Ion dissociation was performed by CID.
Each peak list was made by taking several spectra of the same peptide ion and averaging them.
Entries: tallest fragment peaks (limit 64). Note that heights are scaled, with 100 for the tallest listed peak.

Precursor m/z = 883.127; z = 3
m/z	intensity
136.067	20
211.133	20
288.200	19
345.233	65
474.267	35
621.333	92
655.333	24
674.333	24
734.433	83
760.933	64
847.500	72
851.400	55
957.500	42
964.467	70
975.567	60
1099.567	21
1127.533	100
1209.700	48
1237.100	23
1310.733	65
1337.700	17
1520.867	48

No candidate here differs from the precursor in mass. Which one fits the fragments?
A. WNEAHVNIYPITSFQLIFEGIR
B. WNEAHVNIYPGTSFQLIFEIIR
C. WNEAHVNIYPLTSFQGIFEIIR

Option A.

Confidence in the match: very strong, 99%
Interpreted peaks:
| m/z | ion |
|---|---|
| 288.200 | y2 |
| 345.233 | y3 |
| 474.267 | y4 |
| 621.333 | y5 |
| 734.433 | y6 |
| 760.933 | y13²⁺ |
| 847.500 | y7 |
| 851.400 | b7 |
| 957.500 | b16²⁺ |
| 964.467 | b8 |
| 975.567 | y8 |
| 1127.533 | b9 |
| 1209.700 | y10 |
| 1237.100 | b21²⁺ |
| 1310.733 | y11 |
| 1337.700 | b11 |
| 1520.867 | y13 |